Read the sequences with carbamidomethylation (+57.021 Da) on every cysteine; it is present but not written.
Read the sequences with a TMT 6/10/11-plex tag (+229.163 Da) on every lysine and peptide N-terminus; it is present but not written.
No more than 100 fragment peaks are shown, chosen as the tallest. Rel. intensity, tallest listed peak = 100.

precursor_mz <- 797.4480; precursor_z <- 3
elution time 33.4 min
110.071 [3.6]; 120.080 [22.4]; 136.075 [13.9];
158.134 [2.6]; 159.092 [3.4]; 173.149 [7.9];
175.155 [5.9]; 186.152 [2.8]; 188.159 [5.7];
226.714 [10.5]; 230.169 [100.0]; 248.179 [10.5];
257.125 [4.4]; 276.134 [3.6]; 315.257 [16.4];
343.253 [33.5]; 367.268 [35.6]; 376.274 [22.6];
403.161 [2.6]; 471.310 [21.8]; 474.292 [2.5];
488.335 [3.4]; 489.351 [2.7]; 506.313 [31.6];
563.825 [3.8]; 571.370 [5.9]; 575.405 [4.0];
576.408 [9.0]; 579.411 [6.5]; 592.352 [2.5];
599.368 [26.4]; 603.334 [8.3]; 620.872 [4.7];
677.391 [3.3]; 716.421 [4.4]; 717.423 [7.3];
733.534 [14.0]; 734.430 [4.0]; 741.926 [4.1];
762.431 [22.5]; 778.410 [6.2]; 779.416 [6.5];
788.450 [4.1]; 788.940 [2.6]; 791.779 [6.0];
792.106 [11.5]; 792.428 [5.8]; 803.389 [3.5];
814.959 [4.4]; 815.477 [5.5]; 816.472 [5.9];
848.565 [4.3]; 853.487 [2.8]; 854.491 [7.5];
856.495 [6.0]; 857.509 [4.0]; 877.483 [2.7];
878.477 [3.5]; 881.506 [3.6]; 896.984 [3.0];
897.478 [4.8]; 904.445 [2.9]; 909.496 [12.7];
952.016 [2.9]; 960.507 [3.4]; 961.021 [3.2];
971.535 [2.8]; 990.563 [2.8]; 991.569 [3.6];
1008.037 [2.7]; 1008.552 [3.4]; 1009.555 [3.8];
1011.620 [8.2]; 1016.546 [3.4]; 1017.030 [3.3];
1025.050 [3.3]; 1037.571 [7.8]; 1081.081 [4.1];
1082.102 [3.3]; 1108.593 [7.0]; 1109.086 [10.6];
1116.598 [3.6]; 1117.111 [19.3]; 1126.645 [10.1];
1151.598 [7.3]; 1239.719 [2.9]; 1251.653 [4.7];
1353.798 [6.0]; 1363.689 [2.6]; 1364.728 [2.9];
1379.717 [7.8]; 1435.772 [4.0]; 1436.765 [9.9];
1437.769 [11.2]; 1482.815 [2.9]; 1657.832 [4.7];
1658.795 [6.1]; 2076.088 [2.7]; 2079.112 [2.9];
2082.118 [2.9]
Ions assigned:
immonium F	120.080
immonium Y	136.075
whole tag	230.169
int QQ	257.125
int FQ	276.134
a1	315.257
b1	343.253
y2(2+)	367.268
y1	376.274
b2	471.310
y4(2+)	506.313
y5(2+)	563.825
a3	571.370
b3	599.368
y7(2+)	677.391
y2	733.534
a4	734.430
b4	762.431
precursor-17(3+)	791.779
precursor-17(3+) iso1	792.106
precursor-17(3+) iso2	792.428
y9(2+)	814.959
y3	848.565
a5	881.506
b5	909.496
y11-17(2+)	952.016
y11(2+)	960.507
y11(2+) iso1	961.021
b12(2+)	1008.037
b12(2+) iso1	1008.552
a6	1009.555
y4	1011.620
b6	1037.571
y5	1126.645
b7	1151.598
y6	1239.719
y7	1353.798
b9	1379.717
b11	1657.832
Putative peptide: LQQYFQNLDYDKK
ID confidence: very strong
Mass error: -1.2 ppm
Intensity explained: 62%
Backbone bonds with an ion: 12 of 12
Order taken from the database: none
Probable second peptide in the scan: LMELVGESEK/2 at m/z 796.95, with b2 474.292, y3 592.352, b3 603.334, b4 716.421, y5 778.410, b5 815.477, y6 877.483, y7 990.563

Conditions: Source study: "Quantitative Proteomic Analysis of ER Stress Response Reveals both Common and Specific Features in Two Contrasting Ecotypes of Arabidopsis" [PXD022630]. The origin of the sample is Arabidopsis thaliana. Conditions of this sample: material: whole seedlings. The proteins were cleaved with trypsin. Run on Q Exactive, fragmented with HCD.